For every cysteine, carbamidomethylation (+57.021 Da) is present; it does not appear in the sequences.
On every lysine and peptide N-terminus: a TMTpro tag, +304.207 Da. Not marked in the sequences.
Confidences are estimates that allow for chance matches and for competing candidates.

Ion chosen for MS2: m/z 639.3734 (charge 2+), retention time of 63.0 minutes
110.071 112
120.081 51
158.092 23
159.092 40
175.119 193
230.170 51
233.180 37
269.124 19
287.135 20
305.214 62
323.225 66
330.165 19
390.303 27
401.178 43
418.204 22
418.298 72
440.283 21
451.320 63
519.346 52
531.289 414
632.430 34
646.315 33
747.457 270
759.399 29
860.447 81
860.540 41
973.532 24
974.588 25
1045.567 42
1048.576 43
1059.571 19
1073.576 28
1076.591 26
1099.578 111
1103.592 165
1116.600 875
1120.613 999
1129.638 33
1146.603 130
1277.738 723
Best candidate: LTLDINER [99%]
Modifications: only the fixed ones
Formula: C49[13C]7H97N13[15N]2O18
Precursor error: +0.9 ppm
Backbone bonds with an ion: 7 of 7
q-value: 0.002
Protein match: UPF2, regulator of nonsense mediated mRNA decay (Upf2, A0ABK0L3P4)
Protein positions: 1220-1227
Species: Rattus norvegicus
Order not fixed by the main ion series: none
What each peak is: 175.119 (y1); 418.204 (y3); 531.289 (y4); 646.315 (y5); 759.399 (y6); 860.447 (y7); 418.298 (b1); 519.346 (b2); 632.430 (b3); 747.457 (b4); 860.540 (b5); 974.588 (b6); 158.092 (y1-NH3); 287.135 (y2-NH3); 401.178 (y3-NH3); 390.303 (a1); 1277.738 (precursor); 330.165 (TLD internal); 305.214 (intact tag)

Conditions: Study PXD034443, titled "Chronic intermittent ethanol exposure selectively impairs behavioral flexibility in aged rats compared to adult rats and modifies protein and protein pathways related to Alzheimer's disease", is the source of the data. Derived from Rattus norvegicus. Sample details: material: hippocampus; time: aged (70 weeks old at start); tmt mix: ethanol gavage and water gavage rats; fraction: 2. Proteins were subjected to digestion with trypsin. Measurements were performed with Q Exactive HF as the instrument.